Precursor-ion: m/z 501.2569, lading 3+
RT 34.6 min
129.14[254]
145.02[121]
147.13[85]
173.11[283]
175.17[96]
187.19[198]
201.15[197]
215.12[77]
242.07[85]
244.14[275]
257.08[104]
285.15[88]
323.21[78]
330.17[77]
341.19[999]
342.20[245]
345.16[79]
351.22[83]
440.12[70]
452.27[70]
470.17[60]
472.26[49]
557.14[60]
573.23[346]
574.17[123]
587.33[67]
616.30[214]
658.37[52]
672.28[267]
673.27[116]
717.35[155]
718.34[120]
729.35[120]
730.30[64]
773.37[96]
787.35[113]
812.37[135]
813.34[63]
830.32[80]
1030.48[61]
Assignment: GSDIKDITVCEPPK
Certainty: 70%
Other possibilities: GSDIKDLTVCEPPK (25%)
The I/L forms fit the peaks equally well.
Neutral mass: 1500.749 Da
Peak assignments (top candidate): 341.19 (y3), 573.23 (y5), 244.14 (y2), 672.28 (y6), 129.14 (y1-H2O), 616.30 (b6), 187.19 (b4 2+), 812.37 (b8-H2O), 574.17 (y5 iso1), 145.02 (b2), 729.35 (b7), 673.27 (y6 iso1), 773.37 (y7), 147.13 (y1), 242.07 (b3-H2O), 830.32 (b8), 345.16 (a4), 323.21 (y3-H2O), 452.27 (y4-H2O), 730.30 (b7 iso1), 470.17 (y4)

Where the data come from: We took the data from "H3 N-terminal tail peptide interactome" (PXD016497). The sample material stems from Xenopus laevis. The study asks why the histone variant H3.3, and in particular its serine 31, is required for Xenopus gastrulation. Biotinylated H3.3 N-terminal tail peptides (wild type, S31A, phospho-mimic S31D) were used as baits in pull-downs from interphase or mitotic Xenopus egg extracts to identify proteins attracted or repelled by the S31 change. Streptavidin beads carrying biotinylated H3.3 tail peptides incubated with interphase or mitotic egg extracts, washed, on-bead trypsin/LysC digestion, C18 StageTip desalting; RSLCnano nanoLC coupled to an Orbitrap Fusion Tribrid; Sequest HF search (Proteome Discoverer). Experimental condition: material: egg extract; extract: biotinylated H3.3 N-terminal tail peptide pull-down, streptavidin beads. The proteins had been digested by trypsin. Fragmentation: HCD. Fragment m/z values are accurate only to about 0.5.